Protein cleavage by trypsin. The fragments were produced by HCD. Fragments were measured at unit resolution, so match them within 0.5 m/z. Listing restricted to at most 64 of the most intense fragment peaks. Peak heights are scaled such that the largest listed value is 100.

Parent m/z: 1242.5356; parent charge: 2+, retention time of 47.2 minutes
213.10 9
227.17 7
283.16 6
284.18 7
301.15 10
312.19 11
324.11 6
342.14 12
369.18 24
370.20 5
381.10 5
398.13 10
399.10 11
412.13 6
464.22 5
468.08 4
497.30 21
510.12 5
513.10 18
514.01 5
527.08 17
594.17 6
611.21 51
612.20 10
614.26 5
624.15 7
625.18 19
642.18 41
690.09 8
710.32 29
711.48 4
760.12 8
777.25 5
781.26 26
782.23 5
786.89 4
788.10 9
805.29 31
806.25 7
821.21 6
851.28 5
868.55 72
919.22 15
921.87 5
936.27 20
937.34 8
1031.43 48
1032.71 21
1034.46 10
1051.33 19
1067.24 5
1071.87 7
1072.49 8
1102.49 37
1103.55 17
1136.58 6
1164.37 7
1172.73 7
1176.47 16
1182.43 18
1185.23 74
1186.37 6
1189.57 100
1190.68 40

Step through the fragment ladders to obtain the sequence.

Since the precursor at m/z 1242.5356 has charge 2+, its neutral mass is 2483.057 Da.

Reading the y ions from the C-terminus, with water plus a proton (19.018) as the start:
y2 312.19: +293.17 = maybe H + R; order not shown
y3 369.18: +56.99 = G
y4 497.30: +128.12 = K/Q
y5 611.21: +113.91 = N
y6 710.32: +99.11 = V
y7 781.26: +70.94 = A
y8 868.55: +87.29 = S
y9 1031.43: +162.88 = Y
y10 1102.49: +71.06 = A
y11 1189.57: +87.08 = S
From the last y ion to the whole peptide (MH+): 1294.49 = a gap that this step does not resolve

b-ion series, N-terminus onward, starting at 1.007 (a proton):
b2 213.10: +212.09 = maybe D + P, or L/I + V; order not shown
b3 342.14: +129.04 = E
b4 399.10: +56.96 = G
b5 513.10: +114.00 = N
b6 642.18: +129.08 = E
b7 805.29: +163.11 = Y
b8 936.27: +130.98 = M
b9 1051.33: +115.06 = D
b10 1182.43: +131.10 = M

From b 1182.43, y 1189.57 and the neutral mass: 113.07 = L/I

Reading, N- to C-terminus: <gap 212.09>EGNEYMDMLSAYSAVN(K/Q)G<gap 293.17> (unresolved stretches are given as masses). Any L could be I.

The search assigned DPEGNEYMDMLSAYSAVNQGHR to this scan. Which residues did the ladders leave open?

- DP: calculated 212.080, observed 212.09
- HR: calculated 293.160, observed 293.17
Whole peptide: calculated 2483.048 Da, measured 2483.057.

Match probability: 0.99
Peak assignments:
312.19 → y2
369.18 → y3
497.30 → y4
611.21 → y5
710.32 → y6
781.26 → y7
868.55 → y8
1031.43 → y9
1102.49 → y10
1189.57 → y11
921.87 → y16(2+)
1071.87 → y19(2+)
1136.58 → y20(2+)
1185.23 → y21(2+)
213.10 → b2
342.14 → b3
399.10 → b4
513.10 → b5
642.18 → b6
805.29 → b7
936.27 → b8
1051.33 → b9
1182.43 → b10
594.17 → y5-17
851.28 → y8-17
324.11 → b3-18
381.10 → b4-18
624.15 → b6-18
625.18 → b6-17
788.10 → b7-17
919.22 → b8-17
1164.37 → b10-18
614.26 → a6
777.25 → a7
1034.46 → y18-18(2+) or b9-17
370.20 → y3+i
514.01 → b5+i
612.20 → y5+i
711.48 → y6+i
782.23 → y7+i
806.25 → b7+i
937.34 → b8+i
1103.55 → y10+i
1190.68 → y11+i